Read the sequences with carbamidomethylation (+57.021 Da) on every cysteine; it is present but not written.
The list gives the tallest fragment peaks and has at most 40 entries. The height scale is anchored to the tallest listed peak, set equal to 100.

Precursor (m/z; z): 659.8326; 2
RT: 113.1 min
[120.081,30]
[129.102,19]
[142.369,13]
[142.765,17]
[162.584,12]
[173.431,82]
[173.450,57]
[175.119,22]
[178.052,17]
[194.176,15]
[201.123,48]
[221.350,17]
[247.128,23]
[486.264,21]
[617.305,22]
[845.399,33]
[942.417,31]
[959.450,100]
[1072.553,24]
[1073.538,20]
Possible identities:
1. KVEEMLDNIID - 99%
Monoisotopic mass: 1317.6486 Da
Bond coverage: 5 of 10
Organism: Mus musculus
Order not shown by the fragments: K1-E4, L6-D7, I10-D11
Peak assignments:
mz,ion
959.450,b8
845.399,b7
942.417,b8-NH3
1072.553,b9
247.128,y2
617.305,b5
486.264,b4

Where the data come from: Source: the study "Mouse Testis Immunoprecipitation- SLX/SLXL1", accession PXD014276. The sample originates from Mus musculus. Recorded for this sample: material: testis lysate; treatment: SLX/SLXL1 antibody immunoprecipitation. The sample was digested using trypsin. The peptide ions were fragmented by HCD.